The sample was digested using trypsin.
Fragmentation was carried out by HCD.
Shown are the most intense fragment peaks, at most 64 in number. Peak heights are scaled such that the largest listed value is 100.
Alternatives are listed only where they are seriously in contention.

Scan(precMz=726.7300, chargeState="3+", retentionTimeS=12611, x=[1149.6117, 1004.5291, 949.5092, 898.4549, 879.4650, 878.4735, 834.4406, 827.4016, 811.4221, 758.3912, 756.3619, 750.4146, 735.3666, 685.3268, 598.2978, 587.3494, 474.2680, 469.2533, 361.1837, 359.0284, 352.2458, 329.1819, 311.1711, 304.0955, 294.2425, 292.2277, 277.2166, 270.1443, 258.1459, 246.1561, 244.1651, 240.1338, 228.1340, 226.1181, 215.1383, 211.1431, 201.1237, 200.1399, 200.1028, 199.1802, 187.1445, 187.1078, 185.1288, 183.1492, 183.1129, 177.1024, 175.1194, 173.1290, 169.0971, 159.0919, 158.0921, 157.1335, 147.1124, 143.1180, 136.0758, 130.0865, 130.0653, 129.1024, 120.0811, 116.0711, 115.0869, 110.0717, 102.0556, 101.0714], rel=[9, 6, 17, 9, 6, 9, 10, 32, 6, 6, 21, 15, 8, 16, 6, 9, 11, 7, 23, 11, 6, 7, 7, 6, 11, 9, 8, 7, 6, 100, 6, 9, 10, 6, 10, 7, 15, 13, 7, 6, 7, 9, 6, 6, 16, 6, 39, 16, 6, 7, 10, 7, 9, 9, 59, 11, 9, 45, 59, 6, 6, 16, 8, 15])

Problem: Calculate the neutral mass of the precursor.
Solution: A neutral mass of 2177.168 Da follows from (m/z − 1.00728) × 3.

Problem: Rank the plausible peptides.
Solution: QVTITGSAASISLAQYLIN(deam)AR
Estimated probability: 99%
Not ruled out: none

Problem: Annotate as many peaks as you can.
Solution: y1+ = 175.1194; y2+ = 246.1561; y3+ = 361.1837; y4+ = 474.2680; y5+ = 587.3494; y6+ = 750.4146; y7+ = 878.4735; y8+ = 949.5092; b2+ = 228.1340; b3+ = 329.1819; y1-NH3+ = 158.0921; b3-H2O+ = 311.1711; b9-H2O+ = 811.4221; b10-H2O+ = 898.4549; a1+ = 101.0714; a2+ = 200.1399; internal-LA-CO = 157.1335; internal-VT-CO = 173.1290; internal-VT-H2O = 183.1129; internal-LA = 185.1288; internal-TI-CO = 187.1445; internal-AQ = 200.1028; internal-VT = 201.1237; internal-TI = 215.1383; immonium Y = 136.0758

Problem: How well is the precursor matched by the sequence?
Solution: The calculated m/z comes out at 726.7303, for an error of -0.5 ppm.

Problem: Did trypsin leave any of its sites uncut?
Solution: No missed sites.

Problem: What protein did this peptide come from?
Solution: Poly(rC)-binding protein 1 (PCBP1, Q15365), residues 326 to 346.

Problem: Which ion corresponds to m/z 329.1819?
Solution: At m/z 329.1819 the ion is b3+, which denotes the first 3 residues (QVT), charge 1+.